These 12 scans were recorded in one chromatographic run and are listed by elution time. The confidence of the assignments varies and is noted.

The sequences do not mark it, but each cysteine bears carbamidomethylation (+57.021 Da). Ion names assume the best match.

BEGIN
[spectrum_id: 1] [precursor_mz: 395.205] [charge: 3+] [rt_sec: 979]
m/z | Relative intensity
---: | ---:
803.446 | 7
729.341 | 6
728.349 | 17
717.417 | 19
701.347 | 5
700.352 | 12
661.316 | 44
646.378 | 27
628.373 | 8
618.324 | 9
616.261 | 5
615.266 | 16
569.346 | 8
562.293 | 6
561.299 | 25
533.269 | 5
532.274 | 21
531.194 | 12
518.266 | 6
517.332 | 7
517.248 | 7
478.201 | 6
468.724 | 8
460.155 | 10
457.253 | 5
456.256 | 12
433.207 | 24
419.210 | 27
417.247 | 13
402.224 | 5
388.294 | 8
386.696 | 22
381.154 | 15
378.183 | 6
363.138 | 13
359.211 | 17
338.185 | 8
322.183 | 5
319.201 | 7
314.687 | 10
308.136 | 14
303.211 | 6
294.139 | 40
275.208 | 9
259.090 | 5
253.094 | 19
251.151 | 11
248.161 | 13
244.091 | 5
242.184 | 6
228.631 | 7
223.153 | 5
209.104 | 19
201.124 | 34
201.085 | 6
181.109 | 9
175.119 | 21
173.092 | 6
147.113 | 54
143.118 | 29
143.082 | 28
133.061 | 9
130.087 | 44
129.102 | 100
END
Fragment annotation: none
Putative peptide: no peptide assigned

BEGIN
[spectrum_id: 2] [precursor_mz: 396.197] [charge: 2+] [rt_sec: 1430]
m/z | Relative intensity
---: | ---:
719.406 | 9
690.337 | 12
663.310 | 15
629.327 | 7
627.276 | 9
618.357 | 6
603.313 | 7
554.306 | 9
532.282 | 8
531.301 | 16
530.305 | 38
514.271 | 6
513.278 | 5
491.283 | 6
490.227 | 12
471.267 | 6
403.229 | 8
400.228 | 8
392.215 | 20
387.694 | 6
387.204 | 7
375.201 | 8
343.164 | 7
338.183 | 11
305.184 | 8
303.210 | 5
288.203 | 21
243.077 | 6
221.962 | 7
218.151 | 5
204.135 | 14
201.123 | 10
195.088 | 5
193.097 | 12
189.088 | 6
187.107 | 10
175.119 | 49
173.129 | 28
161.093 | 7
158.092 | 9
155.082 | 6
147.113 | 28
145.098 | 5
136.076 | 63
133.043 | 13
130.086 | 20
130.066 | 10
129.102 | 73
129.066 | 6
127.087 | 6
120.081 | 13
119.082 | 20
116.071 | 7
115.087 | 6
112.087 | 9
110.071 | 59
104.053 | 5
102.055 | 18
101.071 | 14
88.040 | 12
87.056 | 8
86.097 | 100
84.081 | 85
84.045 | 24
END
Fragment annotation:
imm. E-H2O	84.045
imm. L/I	86.097
imm. E	102.055
imm. R-NH3	112.087
y1-NH3	158.092
a2	161.093
y1	175.119
b2	189.088
y3	375.201
y4	490.227
y5	603.313
y6	690.337
Putative peptide: TSLN[Deamidated]AER
Conf.: 80%

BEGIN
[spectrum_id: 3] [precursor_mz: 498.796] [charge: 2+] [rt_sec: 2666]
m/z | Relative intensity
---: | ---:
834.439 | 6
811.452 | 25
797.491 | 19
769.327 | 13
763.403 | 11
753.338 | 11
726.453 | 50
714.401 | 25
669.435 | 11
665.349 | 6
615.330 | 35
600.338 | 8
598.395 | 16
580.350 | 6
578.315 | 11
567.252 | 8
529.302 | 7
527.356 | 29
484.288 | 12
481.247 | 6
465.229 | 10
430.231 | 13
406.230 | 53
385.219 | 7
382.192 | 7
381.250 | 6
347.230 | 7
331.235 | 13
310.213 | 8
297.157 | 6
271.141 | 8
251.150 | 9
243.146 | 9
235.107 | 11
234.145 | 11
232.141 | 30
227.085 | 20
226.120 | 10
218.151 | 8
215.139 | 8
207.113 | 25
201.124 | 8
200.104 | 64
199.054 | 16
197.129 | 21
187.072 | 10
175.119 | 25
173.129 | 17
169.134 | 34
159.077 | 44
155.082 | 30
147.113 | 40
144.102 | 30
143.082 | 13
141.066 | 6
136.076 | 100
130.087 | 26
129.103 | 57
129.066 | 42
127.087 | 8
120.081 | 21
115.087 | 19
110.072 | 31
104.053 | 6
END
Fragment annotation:
b2	129.066
y1-H2O	129.103
y1-NH3	130.087
y1	147.113
b3	200.104
y2-NH3	201.124
y2	218.151
a4	243.146
b4	271.141
GAAP internal	297.157
PVL internal	310.213
y3	331.235
APVL internal	381.250
y5	527.356
y6	598.395
y7	669.435
y8	726.453
y9	797.491
Putative peptide: GAAAGAAPVLAK
Conf.: 99%
PTMs: none
Cleavages seen: 9 of 11

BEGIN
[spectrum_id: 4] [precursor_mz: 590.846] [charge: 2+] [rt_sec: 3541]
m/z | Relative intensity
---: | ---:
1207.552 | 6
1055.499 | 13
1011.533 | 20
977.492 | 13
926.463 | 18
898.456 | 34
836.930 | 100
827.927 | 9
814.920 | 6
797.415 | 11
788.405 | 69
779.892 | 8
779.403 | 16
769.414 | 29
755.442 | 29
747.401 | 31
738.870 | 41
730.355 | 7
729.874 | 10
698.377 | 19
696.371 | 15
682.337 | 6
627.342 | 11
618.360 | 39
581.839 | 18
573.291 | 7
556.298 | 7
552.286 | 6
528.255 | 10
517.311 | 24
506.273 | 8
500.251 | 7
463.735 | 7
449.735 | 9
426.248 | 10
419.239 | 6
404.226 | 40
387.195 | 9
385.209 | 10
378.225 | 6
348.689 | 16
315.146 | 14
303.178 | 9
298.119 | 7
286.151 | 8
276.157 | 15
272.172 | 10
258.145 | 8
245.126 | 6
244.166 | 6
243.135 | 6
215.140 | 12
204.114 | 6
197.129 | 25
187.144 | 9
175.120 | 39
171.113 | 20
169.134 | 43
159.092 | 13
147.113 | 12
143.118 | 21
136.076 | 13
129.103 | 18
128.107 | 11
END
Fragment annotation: none
Putative peptide: none found

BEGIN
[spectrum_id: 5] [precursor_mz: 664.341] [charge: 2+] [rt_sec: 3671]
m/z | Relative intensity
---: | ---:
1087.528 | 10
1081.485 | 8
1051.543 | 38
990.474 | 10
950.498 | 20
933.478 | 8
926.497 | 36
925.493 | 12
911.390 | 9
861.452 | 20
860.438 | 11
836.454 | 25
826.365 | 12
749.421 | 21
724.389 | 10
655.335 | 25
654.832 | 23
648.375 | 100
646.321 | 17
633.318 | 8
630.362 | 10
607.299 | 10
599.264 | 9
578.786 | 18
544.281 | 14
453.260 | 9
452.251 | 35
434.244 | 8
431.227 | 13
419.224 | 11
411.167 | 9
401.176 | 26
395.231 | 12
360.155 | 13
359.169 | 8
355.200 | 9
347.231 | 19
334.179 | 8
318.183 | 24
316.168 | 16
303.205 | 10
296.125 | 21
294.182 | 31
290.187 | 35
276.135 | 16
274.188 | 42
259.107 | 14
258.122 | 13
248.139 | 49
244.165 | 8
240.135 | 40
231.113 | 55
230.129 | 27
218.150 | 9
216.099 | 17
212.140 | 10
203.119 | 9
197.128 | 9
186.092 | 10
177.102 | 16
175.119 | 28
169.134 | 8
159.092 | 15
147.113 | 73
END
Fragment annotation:
y1	147.113
PV-CO internal	169.134
PV internal	197.128
TN internal	216.099
a2	248.139
b2-H2O	258.122
b2-NH3	259.107
b2	276.135
y2	294.182
TPVG internal	355.200
b3-H2O	359.169
b3-NH3	360.155
y3	395.231
y4-H2O	434.244
y4	452.251
y6-H2O	630.362
y6	648.375
parent-H2O 2+	654.832
parent-H2O 2+ iso1	655.335
y7	749.421
y8	836.454
y9-NH3	933.478
y9	950.498
y10	1051.543
Putative peptide: QFTNSTPVGTFK at M+1
Conf.: 99%
PTMs: none
Cleavages seen: 9 of 11
Protein: Glutamate-rich WD repeat-containing protein 1 (101746075, A0A8R2ASG4)

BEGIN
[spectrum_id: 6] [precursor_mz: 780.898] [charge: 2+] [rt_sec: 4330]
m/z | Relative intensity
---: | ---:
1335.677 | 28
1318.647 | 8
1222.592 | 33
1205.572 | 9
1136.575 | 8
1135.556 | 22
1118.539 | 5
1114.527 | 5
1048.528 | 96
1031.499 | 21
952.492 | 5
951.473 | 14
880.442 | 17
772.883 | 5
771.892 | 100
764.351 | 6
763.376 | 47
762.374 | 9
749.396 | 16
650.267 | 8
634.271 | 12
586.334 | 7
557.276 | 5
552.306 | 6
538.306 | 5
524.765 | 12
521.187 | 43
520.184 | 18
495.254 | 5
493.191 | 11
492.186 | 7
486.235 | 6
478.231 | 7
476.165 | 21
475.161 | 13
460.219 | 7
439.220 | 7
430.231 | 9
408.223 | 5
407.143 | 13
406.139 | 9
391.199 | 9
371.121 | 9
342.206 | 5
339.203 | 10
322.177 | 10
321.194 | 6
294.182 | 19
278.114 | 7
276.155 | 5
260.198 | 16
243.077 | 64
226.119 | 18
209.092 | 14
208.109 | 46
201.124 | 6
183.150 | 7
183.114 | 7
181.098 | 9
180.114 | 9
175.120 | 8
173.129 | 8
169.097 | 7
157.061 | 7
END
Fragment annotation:
PA internal	169.097
IS-CO internal	173.129
IS-H2O internal	183.114
IS internal	201.124
b2-H2O	208.109
b2-NH3	209.092
b2	226.119
b3-H2O	321.194
b3-NH3	322.177
b3	339.203
b4-H2O	408.223
y4	430.231
b5-H2O	495.254
y9 2+	524.765
b10-H2O 2+	557.276
y5	586.334
y6	749.396
parent-H2O 2+	771.892
y7	880.442
y8	951.473
y9-NH3	1031.499
y9	1048.528
y10-NH3	1118.539
y10	1135.556
y11-NH3	1205.572
y11	1222.592
y12-NH3	1318.647
y12	1335.677
Putative peptide: QPISSPAMYRPSLN
Conf.: 99%
PTMs: none
Cleavages seen: 9 of 13

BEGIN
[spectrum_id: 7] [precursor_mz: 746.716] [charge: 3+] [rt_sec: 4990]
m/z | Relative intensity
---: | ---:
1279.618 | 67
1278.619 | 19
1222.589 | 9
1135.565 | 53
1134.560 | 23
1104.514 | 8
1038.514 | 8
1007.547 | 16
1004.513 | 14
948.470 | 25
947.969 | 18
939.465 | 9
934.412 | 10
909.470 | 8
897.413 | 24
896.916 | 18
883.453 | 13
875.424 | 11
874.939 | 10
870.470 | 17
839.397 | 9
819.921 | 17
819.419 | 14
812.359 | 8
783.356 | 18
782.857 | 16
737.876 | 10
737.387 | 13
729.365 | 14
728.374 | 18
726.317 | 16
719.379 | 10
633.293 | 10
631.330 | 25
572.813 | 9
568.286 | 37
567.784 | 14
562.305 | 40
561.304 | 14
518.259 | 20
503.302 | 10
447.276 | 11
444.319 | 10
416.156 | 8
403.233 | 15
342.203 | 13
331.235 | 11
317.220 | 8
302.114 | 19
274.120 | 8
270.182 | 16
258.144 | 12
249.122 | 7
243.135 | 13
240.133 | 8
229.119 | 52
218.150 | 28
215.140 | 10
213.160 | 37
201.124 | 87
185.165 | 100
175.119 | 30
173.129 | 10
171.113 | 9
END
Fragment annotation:
a2	201.124
y2	218.150
b2	229.119
y3	331.235
b3	342.203
y4	444.319
y14 2+	819.419
y14 2+ iso1	819.921
b14 2+	839.397
y15-NH3 2+	874.939
y15 2+	883.453
b15 2+	896.916
b15 2+ iso1	897.413
y16 2+	947.969
y16 2+ iso1	948.470
y17 2+	1004.513
Putative peptide: DLLEQGHDRQEELNDLLAK at M+2
Conf.: 90%
PTMs: none
Cleavages seen: 8 of 18
Protein: Laminin subunit gamma-1 (A0A8R2ALQ3)

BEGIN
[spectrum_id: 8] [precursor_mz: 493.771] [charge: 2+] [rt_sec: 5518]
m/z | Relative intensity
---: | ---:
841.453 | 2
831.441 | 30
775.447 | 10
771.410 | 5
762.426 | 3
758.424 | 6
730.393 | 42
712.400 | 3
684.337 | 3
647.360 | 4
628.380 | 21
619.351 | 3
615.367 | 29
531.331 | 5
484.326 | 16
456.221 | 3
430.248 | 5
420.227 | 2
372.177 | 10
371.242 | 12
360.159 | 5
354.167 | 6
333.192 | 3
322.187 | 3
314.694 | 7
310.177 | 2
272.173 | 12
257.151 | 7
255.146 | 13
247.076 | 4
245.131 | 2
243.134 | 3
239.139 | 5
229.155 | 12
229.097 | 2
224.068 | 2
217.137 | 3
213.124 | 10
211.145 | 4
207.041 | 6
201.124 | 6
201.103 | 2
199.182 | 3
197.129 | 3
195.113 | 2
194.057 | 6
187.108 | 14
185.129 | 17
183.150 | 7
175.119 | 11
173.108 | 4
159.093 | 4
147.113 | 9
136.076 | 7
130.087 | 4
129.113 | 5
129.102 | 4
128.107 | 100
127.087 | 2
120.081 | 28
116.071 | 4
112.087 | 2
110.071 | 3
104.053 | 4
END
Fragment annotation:
imm. M	104.053
imm. R-NH3	112.087
a1	128.107
imm. R	129.113
y1	175.119
VP internal	197.129
MI-CO internal	217.137
a2	229.155
b2-H2O	239.139
MI internal	245.131
DM internal	247.076
y2-NH3	255.146
b2	257.151
y2	272.173
b3-H2O	354.167
DMI internal	360.159
y3	371.242
b3	372.177
y4	484.326
y5	615.367
y6	730.393
y7	831.441
Putative peptide: [Acetyl]-ITDMIVPR
Conf.: 85%
PTMs: acetylation on the N-terminus
Cleavages seen: 7 of 7
Protein: V-type proton ATPase subunit C (692828, Q2F673)

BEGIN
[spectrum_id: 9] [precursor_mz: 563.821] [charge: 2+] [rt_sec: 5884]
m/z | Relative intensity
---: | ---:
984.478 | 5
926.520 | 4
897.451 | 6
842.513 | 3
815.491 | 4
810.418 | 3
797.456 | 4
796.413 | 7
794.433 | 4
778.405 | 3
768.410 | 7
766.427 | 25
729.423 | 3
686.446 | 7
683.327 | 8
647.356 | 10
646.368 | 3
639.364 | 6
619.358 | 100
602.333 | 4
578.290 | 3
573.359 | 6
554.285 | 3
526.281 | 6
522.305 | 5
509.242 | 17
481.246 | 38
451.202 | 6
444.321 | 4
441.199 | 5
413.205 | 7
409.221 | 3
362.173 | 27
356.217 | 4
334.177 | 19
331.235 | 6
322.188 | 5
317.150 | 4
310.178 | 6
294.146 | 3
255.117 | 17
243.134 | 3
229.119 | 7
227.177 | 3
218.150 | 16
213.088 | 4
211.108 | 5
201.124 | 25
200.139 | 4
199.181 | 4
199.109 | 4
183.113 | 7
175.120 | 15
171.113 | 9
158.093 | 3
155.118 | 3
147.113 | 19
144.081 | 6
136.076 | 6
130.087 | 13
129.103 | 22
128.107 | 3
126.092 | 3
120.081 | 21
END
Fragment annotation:
y1-H2O	129.103
y1-NH3	130.087
y1	147.113
y2-H2O	200.139
a2	201.124
b2-H2O	211.108
y2	218.150
b2	229.119
b3-H2O	294.146
y3	331.235
IEL internal	356.217
a4	413.205
b4	441.199
y4	444.321
b5	554.285
y5	573.359
b6	683.327
y6	686.446
b7-H2O	778.405
b7	796.413
y7	815.491
Putative peptide: DIT[Dehydrated]EIELLAK
Conf.: 60%
Other contenders: D[Dehydrated]ITEIELLAK [30%]
Localization is not certain.

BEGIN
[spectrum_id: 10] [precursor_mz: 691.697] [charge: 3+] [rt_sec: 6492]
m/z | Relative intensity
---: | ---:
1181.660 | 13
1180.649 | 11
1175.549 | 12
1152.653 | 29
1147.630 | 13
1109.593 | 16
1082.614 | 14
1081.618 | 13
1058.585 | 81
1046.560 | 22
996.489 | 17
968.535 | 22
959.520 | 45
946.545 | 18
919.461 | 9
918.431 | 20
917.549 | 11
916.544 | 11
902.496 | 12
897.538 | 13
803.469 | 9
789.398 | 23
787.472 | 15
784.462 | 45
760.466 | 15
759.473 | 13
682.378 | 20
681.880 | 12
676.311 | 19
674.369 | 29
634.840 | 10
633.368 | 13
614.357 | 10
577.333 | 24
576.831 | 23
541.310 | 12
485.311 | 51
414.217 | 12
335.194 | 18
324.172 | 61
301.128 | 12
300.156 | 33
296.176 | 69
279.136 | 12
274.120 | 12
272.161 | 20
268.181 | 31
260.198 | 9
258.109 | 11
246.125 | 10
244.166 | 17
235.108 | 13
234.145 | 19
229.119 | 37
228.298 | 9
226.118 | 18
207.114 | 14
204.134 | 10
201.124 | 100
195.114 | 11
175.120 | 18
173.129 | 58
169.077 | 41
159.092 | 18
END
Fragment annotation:
y2	260.198
b2	301.128
b3	414.217
y4	485.311
y5	614.357
b5	676.311
y7	784.462
b6	789.398
y8	897.538
b7	918.431
b9	1175.549
Putative peptide: YHLFDLEQELGIEPQIK at M+1
Conf.: 99%
PTMs: none
Cleavages seen: 10 of 16
Protein: Uncharacterized protein (A0A8R2LVC1)

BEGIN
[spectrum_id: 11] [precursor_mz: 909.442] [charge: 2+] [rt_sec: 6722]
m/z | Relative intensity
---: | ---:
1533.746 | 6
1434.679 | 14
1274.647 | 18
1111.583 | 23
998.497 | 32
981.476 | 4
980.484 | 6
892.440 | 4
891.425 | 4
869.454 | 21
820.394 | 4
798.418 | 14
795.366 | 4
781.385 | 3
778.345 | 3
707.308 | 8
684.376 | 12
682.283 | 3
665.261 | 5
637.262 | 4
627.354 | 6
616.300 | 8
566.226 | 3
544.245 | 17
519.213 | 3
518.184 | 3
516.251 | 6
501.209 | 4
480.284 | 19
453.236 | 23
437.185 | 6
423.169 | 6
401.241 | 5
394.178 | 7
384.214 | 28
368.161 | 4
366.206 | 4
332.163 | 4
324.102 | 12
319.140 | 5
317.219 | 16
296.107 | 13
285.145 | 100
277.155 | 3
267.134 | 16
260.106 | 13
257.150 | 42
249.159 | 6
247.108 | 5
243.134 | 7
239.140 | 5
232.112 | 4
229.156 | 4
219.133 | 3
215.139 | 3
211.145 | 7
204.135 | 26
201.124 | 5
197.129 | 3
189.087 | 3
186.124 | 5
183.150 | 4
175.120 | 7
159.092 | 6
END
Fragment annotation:
y2-H2O	186.124
y2	204.135
IE-CO internal	215.139
VC-CO internal	232.112
IE internal	243.134
YI-CO internal	249.159
a2	257.150
VC internal	260.106
b2-H2O	267.134
YI internal	277.155
b2	285.145
CY-CO internal	296.107
y3	317.219
NGF internal	319.140
CY internal	324.102
b3-H2O	366.206
GFY internal	368.161
b3	384.214
VCY internal	423.169
CYI internal	437.185
y4	480.284
a4	516.251
b4	544.245
CYIE internal	566.226
y5	627.354
y6	684.376
b5	707.308
y7-NH3	781.385
y7	798.418
b6	820.394
y8	869.454
y9-H2O	980.484
y9-NH3	981.476
y9	998.497
y10	1111.583
y11	1274.647
y12	1434.679
y13	1533.746
Putative peptide: [Acetyl]-LEVCYIEANGFYLGK
Conf.: 85%
PTMs: acetylation on the N-terminus
Cleavages seen: 12 of 14

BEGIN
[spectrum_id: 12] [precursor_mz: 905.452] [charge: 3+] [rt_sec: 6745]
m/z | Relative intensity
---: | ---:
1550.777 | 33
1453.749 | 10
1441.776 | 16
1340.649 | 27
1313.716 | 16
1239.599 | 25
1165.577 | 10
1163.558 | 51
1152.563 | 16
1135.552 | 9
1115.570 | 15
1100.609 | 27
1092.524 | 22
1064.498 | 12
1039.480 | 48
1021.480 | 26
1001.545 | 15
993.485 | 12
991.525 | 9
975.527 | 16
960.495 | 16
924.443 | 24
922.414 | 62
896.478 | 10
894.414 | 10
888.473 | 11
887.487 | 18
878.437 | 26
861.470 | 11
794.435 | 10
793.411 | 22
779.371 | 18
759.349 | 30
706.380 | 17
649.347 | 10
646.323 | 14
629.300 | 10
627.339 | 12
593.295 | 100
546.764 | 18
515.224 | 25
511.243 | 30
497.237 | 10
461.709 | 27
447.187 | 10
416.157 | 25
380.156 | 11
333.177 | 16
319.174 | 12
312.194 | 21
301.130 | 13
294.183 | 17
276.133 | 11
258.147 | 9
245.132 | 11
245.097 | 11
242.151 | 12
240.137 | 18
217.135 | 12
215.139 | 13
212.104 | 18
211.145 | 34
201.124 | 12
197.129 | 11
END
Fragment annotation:
VP internal	197.129
SI internal	201.124
PL internal	211.145
LT internal	215.139
PF-CO internal	217.135
AAP internal	240.137
VAA internal	242.151
PF internal	245.132
y2-H2O	258.147
PLT-H2O internal	294.183
b2	301.130
PLT internal	312.194
y3	333.177
b3	416.157
PYGE internal	447.187
b7 2+	461.709
b8 2+	511.243
b4	515.224
b9 2+	546.764
y5	593.295
PLTSID internal	627.339
y6	706.380
b6	759.349
y7	793.411
a7	894.414
b7	922.414
y8	924.443
a8	993.485
b8	1021.480
y9	1039.480
b9	1092.524
y10	1152.563
b10	1163.558
y11	1239.599
y12	1340.649
y14	1550.777
Putative peptide: YHDVPFYVAAPLTSIDMSLPYGEK at M+1
Conf.: 99%
PTMs: none
Cleavages seen: 17 of 23
Protein: Methylthioribose-1-phosphate isomerase (Q0ZB81)

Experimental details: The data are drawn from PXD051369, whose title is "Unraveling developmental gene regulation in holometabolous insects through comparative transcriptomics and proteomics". Biological source: Bombyx mori. Experimental condition: material: whole animal; time: pupa, day 3 post-pupation; stage: pupa. enzyme=trypsin. Peptides were fragmented with HCD and the spectra were recorded on Orbitrap Exploris 480.